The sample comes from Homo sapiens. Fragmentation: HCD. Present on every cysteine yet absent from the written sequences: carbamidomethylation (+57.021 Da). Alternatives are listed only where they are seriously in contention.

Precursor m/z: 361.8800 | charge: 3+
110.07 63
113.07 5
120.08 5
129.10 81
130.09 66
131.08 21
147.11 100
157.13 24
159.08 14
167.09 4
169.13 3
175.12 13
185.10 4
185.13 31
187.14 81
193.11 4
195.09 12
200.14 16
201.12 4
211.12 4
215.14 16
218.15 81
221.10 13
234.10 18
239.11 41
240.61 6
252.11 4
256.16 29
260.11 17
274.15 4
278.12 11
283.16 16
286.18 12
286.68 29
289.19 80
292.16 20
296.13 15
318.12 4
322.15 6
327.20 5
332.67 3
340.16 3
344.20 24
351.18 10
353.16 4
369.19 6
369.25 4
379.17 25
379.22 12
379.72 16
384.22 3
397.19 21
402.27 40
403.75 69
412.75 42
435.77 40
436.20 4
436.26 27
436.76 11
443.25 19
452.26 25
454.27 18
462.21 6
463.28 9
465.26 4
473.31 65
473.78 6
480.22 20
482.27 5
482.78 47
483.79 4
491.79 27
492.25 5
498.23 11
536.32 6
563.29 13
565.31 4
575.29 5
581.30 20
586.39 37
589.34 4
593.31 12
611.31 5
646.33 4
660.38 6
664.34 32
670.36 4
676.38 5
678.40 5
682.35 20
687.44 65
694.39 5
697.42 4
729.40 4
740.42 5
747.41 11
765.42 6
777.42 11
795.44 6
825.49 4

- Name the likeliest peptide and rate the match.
  TGTHTLALAAK (probable)

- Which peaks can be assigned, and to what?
  y1+	147.11
y1-H2O+	129.10
internal TL-CO	187.14
y2+	218.15
y3+	289.19
y8-H2O++	403.75
y1-NH3+	130.09
y7+	687.44
y5+	473.31
immonium H	110.07
y10-H2O++	482.78
y8++	412.75
internal TH	239.11
y4+	402.27
y6+	586.39
b7-H2O+	664.34
internal LA	185.13
internal ALA	256.16
y10++	491.79
b4-H2O+	379.17
internal LA-CO	157.13
a2+	131.08
b4+	397.19
b7+	682.35
b5-H2O+	480.22
y9-H2O++	454.27
internal TL	215.14
y2-H2O+	200.14
internal GTH	296.13
b2+	159.08
internal TH-H2O	221.10
b6-H2O+	593.31
internal TLA	286.18
b8-H2O+	777.42
b5+	498.23
internal GTH-H2O	278.12
y9++	463.28
b8+	795.44
b5-H2O++	240.61
internal THT-H2O	322.15
a4+	369.19
internal ALAA	327.20
b6+	611.31
y2-NH3+	201.12
internal LALA	369.25
internal TH-CO	211.12
b7-H2O++	332.67
internal THT	340.16

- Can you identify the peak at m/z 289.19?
  At m/z 289.19 the ion is y3+, which denotes the last 3 residues (AAK), charge 1+.

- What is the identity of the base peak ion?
  m/z 147.11 is y1+: the last residue (K), charge 1+.

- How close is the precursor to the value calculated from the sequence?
  Error +9.0 ppm vs. calculated m/z 361.8767.